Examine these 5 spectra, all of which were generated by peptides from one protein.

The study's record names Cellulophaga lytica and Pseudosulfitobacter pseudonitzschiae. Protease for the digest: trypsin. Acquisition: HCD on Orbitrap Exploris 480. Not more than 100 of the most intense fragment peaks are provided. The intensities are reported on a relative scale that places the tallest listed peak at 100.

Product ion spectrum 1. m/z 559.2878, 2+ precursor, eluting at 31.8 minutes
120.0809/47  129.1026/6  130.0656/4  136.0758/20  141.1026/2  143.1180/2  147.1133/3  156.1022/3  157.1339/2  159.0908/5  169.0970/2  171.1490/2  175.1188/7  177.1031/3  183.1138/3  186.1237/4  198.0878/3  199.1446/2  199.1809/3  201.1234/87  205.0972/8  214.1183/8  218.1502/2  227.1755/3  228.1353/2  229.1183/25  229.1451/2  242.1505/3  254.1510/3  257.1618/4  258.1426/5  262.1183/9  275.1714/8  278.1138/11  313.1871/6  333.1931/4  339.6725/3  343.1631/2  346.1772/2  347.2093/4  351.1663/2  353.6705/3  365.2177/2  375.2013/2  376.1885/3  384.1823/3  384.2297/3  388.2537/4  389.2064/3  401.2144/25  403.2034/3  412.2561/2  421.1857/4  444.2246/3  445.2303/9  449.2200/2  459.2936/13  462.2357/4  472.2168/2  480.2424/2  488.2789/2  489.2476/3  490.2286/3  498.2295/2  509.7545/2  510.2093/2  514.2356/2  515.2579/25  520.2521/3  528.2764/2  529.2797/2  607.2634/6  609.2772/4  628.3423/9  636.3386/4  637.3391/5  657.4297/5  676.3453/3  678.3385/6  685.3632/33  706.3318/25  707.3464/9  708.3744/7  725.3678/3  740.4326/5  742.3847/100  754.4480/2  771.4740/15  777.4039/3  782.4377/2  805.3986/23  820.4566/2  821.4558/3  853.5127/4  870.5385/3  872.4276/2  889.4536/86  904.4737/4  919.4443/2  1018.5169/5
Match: DIFGGLNPER [99%]
Fragment ions: 120.0809 = F immonium, 175.1188 = y1, 177.1031 = int. FG-CO, 201.1234 = a2, 205.0972 = int. FG, 228.1353 = int. LN, 229.1183 = b2, 262.1183 = int. FGG, 375.2013 = int. IFGG, 376.1885 = b3, 401.2144 = y3, 445.2303 = y8^2+, 462.2357 = a5, 472.2168 = b5-H2O, 490.2286 = b5, 498.2295 = y4-NH3, 515.2579 = y4, 628.3423 = y5, 685.3632 = y6, 742.3847 = y7, 872.4276 = y8-NH3, 889.4536 = y8
Probable second peptide in the scan: LLVKDNGIIAGVDFAK, 3+, precursor 558.33. Ions: 147.1133 = y1, 218.1502 = y2, 227.1755 = b2, 365.2177 = y3, 480.2424 = y4, 636.3386 = y6, 740.4326 = b7, 820.4566 = y8, 853.5127 = b8

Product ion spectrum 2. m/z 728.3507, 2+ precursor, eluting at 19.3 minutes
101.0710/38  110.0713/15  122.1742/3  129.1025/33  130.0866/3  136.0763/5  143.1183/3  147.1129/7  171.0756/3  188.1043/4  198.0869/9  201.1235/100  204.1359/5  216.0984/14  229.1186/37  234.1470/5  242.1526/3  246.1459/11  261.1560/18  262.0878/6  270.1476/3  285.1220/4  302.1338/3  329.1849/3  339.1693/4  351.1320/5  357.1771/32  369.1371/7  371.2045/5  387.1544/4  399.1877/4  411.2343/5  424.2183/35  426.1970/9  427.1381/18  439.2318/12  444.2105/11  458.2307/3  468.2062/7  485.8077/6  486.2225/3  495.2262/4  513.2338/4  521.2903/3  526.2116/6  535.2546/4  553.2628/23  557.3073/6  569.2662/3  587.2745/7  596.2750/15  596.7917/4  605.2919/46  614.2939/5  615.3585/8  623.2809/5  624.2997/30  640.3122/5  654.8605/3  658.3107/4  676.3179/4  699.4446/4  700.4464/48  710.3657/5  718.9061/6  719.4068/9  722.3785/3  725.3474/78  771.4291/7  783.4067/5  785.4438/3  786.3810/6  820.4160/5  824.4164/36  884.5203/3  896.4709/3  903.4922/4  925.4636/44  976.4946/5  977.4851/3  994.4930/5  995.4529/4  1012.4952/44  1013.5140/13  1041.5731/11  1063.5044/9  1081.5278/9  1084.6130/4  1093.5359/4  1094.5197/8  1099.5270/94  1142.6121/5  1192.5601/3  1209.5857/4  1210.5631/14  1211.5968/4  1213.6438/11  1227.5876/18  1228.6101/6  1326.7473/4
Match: DIQSSTVTAEYGGK [99%]
Fragment ions: 101.0710 = Q immonium, 129.1025 = y1-H2O, 130.0866 = y1-NH3, 136.0763 = Y immonium, 147.1129 = y1, 188.1043 = int. QS-CO, 198.0869 = int. QS-H2O, 201.1235 = a2, 204.1359 = y2, 216.0984 = int. QS, 229.1186 = b2, 242.1526 = int. IQ, 261.1560 = y3, 302.1338 = int. TAE, 329.1849 = a3, 339.1693 = b3-H2O, 357.1771 = b3, 424.2183 = y4, 426.1970 = b4-H2O, 444.2105 = b4, 513.2338 = b5-H2O, 535.2546 = y5-H2O, 553.2628 = y5, 605.2919 = y12-H2O^2+, 614.2939 = y12^2+, 624.2997 = y6, 725.3474 = y7, 824.4164 = y8, 925.4636 = y9, 994.4930 = y10-H2O, 1012.4952 = y10, 1099.5270 = y11, 1209.5857 = y12-H2O, 1210.5631 = y12-NH3, 1227.5876 = y12

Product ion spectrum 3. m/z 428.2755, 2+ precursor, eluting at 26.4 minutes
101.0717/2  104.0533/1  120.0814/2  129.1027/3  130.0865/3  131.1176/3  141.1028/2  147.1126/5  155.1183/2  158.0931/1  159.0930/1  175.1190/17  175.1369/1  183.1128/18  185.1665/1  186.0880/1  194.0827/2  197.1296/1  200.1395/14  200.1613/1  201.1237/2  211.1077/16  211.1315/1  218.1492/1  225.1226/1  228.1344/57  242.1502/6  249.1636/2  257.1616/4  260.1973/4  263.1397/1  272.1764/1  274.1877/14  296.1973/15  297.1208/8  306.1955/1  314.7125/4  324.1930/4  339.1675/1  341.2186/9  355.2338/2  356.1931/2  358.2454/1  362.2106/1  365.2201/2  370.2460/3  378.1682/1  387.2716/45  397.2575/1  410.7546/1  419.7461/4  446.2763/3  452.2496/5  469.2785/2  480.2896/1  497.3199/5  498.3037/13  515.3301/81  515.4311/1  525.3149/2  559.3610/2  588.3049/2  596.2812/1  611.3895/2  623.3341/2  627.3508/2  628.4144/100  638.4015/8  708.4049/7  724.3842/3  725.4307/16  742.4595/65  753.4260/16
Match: LNIQIVR [99%]
Fragment ions: 101.0717 = Q immonium, 158.0931 = y1-NH3, 175.1190 = y1, 200.1395 = a2, 211.1077 = b2-NH3, 228.1344 = b2, 242.1502 = int. IQ, 257.1616 = y2-NH3, 274.1877 = y2, 306.1955 = y5-NH3^2+, 314.7125 = y5^2+, 324.1930 = b3-NH3, 341.2186 = b3, 355.2338 = int. IQI, 356.1931 = int. NIQ, 370.2460 = y3-NH3, 387.2716 = y3, 452.2496 = b4-NH3, 469.2785 = b4, 497.3199 = y4-H2O, 498.3037 = y4-NH3, 515.3301 = y4, 611.3895 = y5-NH3, 628.4144 = y5, 725.4307 = y6-NH3, 742.4595 = y6

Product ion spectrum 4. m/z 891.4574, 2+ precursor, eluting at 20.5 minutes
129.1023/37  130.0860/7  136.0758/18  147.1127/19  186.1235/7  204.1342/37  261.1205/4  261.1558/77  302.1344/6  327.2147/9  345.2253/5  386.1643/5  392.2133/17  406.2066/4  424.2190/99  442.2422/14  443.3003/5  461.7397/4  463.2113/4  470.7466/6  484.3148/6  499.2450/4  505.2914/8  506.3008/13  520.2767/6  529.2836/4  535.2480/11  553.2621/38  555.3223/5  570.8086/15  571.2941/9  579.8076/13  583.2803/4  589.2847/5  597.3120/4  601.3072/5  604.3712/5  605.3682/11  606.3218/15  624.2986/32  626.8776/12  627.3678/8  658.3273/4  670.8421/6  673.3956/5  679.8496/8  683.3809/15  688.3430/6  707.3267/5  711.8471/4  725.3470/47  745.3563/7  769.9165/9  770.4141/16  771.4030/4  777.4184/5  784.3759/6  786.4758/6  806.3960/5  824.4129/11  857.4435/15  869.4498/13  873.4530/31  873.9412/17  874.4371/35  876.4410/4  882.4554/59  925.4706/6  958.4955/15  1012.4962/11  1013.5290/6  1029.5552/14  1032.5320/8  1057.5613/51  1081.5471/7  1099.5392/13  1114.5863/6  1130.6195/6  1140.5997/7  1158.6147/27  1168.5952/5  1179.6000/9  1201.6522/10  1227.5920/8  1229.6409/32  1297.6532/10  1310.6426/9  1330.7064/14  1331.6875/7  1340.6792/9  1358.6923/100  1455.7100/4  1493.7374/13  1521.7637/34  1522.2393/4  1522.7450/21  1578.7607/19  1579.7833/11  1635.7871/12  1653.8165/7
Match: GIRDIQSSTVTAEYGGK [99%]
Fragment ions: 129.1023 = y1-H2O, 130.0860 = y1-NH3, 136.0758 = Y immonium, 147.1127 = y1, 186.1235 = y2-H2O, 204.1342 = y2, 261.1558 = y3, 302.1344 = int. TAE, 327.2147 = b3, 406.2066 = y4-H2O, 424.2190 = y4, 442.2422 = b4, 470.7466 = b9-H2O^2+, 520.2767 = b10-H2O^2+, 529.2836 = b10^2+, 535.2480 = y5-H2O, 553.2621 = y5, 555.3223 = b5, 570.8086 = b11-H2O^2+, 571.2941 = b11-NH3^2+, 579.8076 = b11^2+, 606.3218 = b12-H2O^2+, 624.2986 = y6, 670.8421 = y13^2+, 679.8496 = b13^2+, 683.3809 = b6, 707.3267 = y7-H2O, 725.3470 = y7, 770.4141 = b7, 806.3960 = y15^2+, 824.4129 = y8, 857.4435 = b8, 882.4554 = precursor-H2O^2+, 925.4706 = y9, 958.4955 = b9, 1012.4962 = y10, 1057.5613 = b10, 1099.5392 = y11, 1130.6195 = a11, 1140.5997 = b11-H2O, 1158.6147 = b11, 1201.6522 = a12, 1227.5920 = y12, 1229.6409 = b12, 1340.6792 = y13, 1358.6923 = b13, 1455.7100 = y14, 1521.7637 = b14, 1578.7607 = b15, 1635.7871 = b16

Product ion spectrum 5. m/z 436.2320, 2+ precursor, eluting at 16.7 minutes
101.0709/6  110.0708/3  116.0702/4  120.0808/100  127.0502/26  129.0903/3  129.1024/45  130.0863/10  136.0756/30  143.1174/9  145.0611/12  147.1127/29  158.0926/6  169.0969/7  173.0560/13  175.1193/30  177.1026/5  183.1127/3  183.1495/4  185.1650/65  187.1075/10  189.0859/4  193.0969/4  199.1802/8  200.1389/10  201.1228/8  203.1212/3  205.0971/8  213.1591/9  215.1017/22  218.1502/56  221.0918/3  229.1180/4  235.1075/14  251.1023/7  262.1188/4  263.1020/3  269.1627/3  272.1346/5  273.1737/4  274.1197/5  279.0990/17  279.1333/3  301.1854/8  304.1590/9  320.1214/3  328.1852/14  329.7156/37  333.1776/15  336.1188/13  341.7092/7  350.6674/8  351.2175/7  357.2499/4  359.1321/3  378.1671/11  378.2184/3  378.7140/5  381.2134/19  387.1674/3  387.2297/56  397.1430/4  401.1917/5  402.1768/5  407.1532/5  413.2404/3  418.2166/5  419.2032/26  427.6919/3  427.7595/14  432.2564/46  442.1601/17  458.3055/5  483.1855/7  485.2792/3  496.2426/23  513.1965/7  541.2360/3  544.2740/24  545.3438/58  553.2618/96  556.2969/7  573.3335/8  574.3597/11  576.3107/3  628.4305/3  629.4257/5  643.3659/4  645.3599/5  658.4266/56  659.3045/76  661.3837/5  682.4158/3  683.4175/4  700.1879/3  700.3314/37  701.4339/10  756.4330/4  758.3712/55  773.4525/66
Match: IVDYYAK [99%]
Fragment ions: 129.1024 = y1-H2O, 130.0863 = y1-NH3, 136.0756 = Y immonium, 147.1127 = y1, 185.1650 = a2, 200.1389 = y2-H2O, 201.1228 = y2-NH3, 213.1591 = b2, 218.1502 = y2, 328.1852 = b3, 378.1671 = int. VDY, 381.2134 = y3, 442.1601 = int. DYY, 513.1965 = int. DYYA, 544.2740 = y4, 659.3045 = y5, 758.3712 = y6
Probable second peptide in the scan: GDFGYDAK, 2+, precursor 436.69. Ions: 173.0560 = b2, 320.1214 = b3, 333.1776 = y3, 496.2426 = y4, 553.2618 = y5, 700.3314 = y6

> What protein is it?
GTP cyclohydrolase 1 (folE, F0RGD1, Cellulophaga lytica).

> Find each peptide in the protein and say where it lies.
DIFGGLNPER (77-86), IVDYYAK (144-150), LNIQIVR (158-164), GIRDIQSSTVTAEYGGK (190-206), DIQSSTVTAEYGGK (193-206).

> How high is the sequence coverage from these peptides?
18% of the protein: 41 of 226 residues.